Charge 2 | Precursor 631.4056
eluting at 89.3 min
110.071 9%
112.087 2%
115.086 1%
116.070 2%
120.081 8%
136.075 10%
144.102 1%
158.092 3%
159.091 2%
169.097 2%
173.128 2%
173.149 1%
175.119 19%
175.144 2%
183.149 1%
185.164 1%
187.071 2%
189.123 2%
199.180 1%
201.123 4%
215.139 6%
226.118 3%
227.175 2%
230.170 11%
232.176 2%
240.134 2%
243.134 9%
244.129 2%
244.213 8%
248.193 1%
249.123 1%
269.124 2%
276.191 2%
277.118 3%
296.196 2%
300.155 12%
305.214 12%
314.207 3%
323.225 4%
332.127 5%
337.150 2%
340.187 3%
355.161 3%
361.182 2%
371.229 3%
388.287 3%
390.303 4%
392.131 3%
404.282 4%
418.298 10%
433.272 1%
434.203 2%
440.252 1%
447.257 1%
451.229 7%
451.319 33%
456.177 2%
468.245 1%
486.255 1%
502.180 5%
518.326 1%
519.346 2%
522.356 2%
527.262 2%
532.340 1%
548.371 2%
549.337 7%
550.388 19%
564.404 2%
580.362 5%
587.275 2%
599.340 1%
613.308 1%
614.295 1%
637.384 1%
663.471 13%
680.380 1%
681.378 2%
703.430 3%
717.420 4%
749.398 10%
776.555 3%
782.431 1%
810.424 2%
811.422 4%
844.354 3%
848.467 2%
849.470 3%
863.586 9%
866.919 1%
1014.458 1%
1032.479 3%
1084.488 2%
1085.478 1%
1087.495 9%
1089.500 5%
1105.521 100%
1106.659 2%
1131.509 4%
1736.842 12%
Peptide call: IEGVSLLVK(tmtpro)
ID confidence: 0.99
Other possibilities: none
PTMs: a TMTpro tag on K9; Molecular formula: C52[13C]7H105N11[15N]2O16; Calculated monoisotopic mass: 1260.7978 Da; Matched intensity: 25%; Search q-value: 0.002; Observed mass: 1260.797 Da
Assignments:
451.319: y1
550.388: y2
663.471: y3
305.214: cleaved tag
300.155: b3
243.134: b2
863.586: y5
215.139: a2
226.118: internal GVS-H2O
314.207: internal SLL
776.555: y4
244.129: internal GVS
296.196: internal SLL-H2O
468.245: b5-H2O
599.340: b6
486.255: b5

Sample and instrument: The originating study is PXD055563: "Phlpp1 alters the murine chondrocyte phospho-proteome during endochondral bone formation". The sample was sourced from Mus musculus. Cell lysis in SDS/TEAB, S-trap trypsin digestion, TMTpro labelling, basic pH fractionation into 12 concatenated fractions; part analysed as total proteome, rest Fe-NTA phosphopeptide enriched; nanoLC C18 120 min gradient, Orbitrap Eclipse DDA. Sample details: material: chondrocytes; extract: total protein (unenriched); fraction: 06. Proteolysis was carried out with trypsin.